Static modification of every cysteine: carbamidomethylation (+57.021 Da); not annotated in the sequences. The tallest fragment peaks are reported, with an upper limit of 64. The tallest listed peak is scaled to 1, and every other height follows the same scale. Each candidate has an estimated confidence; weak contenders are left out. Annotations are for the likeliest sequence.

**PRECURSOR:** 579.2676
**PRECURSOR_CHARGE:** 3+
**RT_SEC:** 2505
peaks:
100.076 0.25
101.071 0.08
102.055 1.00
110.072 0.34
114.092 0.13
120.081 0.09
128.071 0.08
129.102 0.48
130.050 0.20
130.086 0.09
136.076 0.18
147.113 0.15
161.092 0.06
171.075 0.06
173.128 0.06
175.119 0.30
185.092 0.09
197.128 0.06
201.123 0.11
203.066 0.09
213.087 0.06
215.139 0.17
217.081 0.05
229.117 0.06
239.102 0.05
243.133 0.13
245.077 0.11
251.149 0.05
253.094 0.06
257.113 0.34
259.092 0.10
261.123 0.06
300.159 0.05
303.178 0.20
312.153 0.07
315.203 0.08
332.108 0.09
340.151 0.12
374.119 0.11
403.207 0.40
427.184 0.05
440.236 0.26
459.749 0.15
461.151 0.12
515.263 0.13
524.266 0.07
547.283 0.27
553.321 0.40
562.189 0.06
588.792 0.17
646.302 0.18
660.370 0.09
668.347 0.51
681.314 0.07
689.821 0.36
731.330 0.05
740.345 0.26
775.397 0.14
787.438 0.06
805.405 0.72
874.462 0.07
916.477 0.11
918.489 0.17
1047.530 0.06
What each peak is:
102.055,immonium E
805.405,y6
668.347,y5
403.207,y6^2+
553.321,y4
689.821,y11^2+
110.072,immonium H
257.113,b2
175.119,y1
740.345,y12^2+
440.236,y3
100.076,a1
303.178,y2
646.302,y10^2+
918.489,y7
215.139,internal EI-CO
588.792,y9^2+
459.749,y7^2+
243.133,internal EI
515.263,y8-H2O^2+
340.151,b3-H2O
461.151,internal SDEE
245.077,internal DE
374.119,internal DEE
259.092,internal EE
332.108,internal SDE
203.066,internal SD
101.071,immonium Q
128.071,b1
524.266,y8^2+
1047.530,y8
253.094,internal HD
229.117,a2
427.184,b4-H2O
217.081,internal DE-CO
239.102,b2-H2O
251.149,internal IH
Candidates:
- (fo)-VETSDEEIHDLHQR - 85%
Modifications: formylation on the N-terminus
Calculated mass: 1734.7809 Da
Explained intensity: 72%
Protein: Epoxide hydrolase 1 (EPHX1, P07099)
Location: 53-66
Taxon: Homo sapiens
Observed mass: 1734.781 Da
Residues whose order the peaks leave open: none

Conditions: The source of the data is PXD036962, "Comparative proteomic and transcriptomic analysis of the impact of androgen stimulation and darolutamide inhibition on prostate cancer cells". Sample source (organism): Homo sapiens. VCaP cells lysed in 5% SDS, trypsin digestion (S-trap), high-pH reverse phase fractionation into 6 fractions, 2 h nanoLC-MS/MS on Q Exactive Plus, label-free quantification with MaxQuant. Conditions of this sample: strain: VCaP; material: prostate cancer cell line. Protein digestion was performed with trypsin. Mass spectrometer Q Exactive Plus, fragmentation HCD.